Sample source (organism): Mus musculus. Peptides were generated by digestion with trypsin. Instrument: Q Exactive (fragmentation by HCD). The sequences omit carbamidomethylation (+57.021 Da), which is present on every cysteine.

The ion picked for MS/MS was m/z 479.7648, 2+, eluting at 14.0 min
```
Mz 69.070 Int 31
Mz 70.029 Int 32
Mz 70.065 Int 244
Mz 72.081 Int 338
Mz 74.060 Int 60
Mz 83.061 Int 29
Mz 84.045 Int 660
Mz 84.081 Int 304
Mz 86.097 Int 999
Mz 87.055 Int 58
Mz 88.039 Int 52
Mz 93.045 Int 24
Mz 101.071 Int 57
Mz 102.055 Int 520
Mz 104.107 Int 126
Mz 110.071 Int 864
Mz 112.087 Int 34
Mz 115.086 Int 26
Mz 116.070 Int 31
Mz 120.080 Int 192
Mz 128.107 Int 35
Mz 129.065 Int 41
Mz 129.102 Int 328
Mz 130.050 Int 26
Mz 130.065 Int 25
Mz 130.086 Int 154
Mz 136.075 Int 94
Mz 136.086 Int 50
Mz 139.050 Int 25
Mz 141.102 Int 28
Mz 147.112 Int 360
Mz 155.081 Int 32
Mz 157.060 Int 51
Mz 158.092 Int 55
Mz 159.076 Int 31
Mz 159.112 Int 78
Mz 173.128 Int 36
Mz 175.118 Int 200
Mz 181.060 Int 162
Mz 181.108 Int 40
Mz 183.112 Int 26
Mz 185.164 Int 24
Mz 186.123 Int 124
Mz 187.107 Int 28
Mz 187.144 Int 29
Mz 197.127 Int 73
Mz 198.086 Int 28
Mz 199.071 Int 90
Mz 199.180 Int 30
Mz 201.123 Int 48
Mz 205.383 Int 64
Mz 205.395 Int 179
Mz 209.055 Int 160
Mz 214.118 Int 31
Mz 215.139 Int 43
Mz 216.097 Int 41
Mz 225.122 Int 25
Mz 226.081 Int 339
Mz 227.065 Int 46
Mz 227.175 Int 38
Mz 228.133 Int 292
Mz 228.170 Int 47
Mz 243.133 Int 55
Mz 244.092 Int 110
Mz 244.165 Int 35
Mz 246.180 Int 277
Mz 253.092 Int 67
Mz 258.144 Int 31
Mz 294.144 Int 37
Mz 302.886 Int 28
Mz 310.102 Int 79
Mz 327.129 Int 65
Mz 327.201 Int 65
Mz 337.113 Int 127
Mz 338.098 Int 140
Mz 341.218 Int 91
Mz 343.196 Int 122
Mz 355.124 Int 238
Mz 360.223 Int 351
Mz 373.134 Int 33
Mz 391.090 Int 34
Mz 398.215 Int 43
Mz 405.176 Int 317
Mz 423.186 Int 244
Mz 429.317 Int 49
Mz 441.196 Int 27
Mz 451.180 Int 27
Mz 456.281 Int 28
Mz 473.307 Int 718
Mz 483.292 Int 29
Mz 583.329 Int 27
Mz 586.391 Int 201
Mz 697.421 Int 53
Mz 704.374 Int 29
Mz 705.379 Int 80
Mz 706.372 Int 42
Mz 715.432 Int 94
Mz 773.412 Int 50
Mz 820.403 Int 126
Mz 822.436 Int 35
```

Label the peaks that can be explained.
147.112 is y1, 246.180 is y2, 360.223 is y3, 473.307 is y4, 586.391 is y5, 715.432 is y6, 244.092 is b2, 373.134 is b3, 129.102 is y1-H2O, 130.086 is y1-NH3, 228.170 is y2-H2O, 343.196 is y3-NH3, 456.281 is y4-NH3, 697.421 is y6-H2O, 226.081 is b2-H2O, 227.065 is b2-NH3, 355.124 is b3-H2O, 102.055 is a1, 216.097 is a2, 186.123 is internal NV-CO, 199.180 is internal IL-CO, 214.118 is internal NV, 215.139 is internal EI-CO, 225.122 is internal EI-H2O, 227.175 is internal IL, 228.133 is internal LN, 243.133 is internal EI, 327.201 is internal LNV, 341.218 is internal ILN, 72.081 is Imm-V, 84.045 is Imm-E-H2O, 84.081 is Imm-K-NH3, 86.097 is Imm-L/I, 87.055 is Imm-N

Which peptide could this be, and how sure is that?
ENEILNVK, 0.99

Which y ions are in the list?
y1, y2, y3, y4, y5 and y6.